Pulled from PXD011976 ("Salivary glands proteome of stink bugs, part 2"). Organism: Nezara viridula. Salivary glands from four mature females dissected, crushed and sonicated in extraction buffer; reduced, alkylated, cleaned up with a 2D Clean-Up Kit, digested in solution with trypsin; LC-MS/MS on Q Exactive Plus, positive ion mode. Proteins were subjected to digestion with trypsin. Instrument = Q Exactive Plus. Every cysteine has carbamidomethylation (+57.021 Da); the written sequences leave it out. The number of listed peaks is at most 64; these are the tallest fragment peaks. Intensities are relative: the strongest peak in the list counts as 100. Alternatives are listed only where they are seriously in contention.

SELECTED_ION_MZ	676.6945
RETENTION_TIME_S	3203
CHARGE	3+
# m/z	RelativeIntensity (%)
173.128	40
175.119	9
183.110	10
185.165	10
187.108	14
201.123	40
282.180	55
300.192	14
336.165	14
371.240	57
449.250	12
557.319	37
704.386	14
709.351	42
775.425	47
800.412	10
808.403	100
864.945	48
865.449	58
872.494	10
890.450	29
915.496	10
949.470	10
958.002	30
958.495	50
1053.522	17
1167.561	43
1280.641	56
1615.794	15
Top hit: ISVLPTHLNYDAFWPVR
Posterior probability: 0.99
Next best: none close
Mods: none; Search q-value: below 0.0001; Species: Nezara viridula; Residues the ladder does not order: P5-T6, P15-V16
Assigned peaks: {"a2": 173.128, "y1": 175.119, "b2-H2O": 183.110, "int. SV": 187.108, "b2": 201.123, "b3-H2O": 282.180, "b3": 300.192, "int. PTH": 336.165, "y3": 371.240, "int. LPTH": 449.250, "y4": 557.319, "y5": 704.386, "y11^2": 709.351, "y6": 775.425, "y13^2": 808.403, "y14^2": 864.945, "y14^2+i": 865.449, "y7": 890.450, "y16^2": 958.002, "y8": 1053.522, "y9": 1167.561, "y10": 1280.641, "y13": 1615.794}